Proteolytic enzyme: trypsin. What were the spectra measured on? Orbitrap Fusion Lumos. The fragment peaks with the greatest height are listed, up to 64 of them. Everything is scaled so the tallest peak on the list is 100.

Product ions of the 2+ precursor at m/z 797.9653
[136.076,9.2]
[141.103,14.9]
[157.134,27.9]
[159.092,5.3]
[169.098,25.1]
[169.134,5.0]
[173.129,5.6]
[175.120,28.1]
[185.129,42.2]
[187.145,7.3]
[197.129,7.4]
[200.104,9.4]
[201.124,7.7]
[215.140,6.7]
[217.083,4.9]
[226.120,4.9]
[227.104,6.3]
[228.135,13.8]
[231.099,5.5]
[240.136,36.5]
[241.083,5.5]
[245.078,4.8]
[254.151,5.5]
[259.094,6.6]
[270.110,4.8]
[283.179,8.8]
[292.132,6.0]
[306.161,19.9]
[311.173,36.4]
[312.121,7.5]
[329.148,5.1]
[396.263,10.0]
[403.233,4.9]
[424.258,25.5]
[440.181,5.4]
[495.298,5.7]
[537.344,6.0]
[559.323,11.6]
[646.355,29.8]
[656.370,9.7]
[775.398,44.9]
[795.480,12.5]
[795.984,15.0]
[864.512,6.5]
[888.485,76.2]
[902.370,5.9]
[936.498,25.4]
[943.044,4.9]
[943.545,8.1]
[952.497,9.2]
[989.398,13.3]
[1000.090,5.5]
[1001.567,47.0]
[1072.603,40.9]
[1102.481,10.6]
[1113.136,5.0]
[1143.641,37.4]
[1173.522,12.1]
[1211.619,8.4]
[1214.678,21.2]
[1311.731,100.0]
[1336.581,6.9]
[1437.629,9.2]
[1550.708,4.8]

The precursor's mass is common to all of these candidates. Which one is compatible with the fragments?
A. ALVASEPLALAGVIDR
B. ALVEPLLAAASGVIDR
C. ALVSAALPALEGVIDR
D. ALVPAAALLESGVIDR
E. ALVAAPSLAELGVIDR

Option: D; peptide: ALVPAAALLESGVIDR. Matched b and y ions: 6 for A, 7 for B, 6 for C, 13 for D and 7 for E.

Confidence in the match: 0.99
Fragment annotation: {"internal PA-CO": 141.103, "a2": 157.134, "internal PA": 169.098, "internal VP-CO": 169.134, "y1": 175.120, "b2": 185.129, "internal VP": 197.129, "internal ES": 217.083, "internal PAA": 240.136, "internal PAAA": 311.173, "y3": 403.233, "internal PAAAL": 424.258, "internal PAAALL": 537.344, "y5": 559.323, "y6": 646.355, "y13^2": 656.370, "y7": 775.398, "y8": 888.485, "y9": 1001.567, "y10": 1072.603, "y11": 1143.641, "y12": 1214.678, "y13": 1311.731}
Probably mixed in: EEAQLATVLTYALSSHC(cam)PDMR (3+, m/z 798.05): b2 259.094, y2 306.161, y7 902.370, y8 989.398, y9 1102.481, y10 1173.522, y11 1336.581, y12 1437.629, y13 1550.708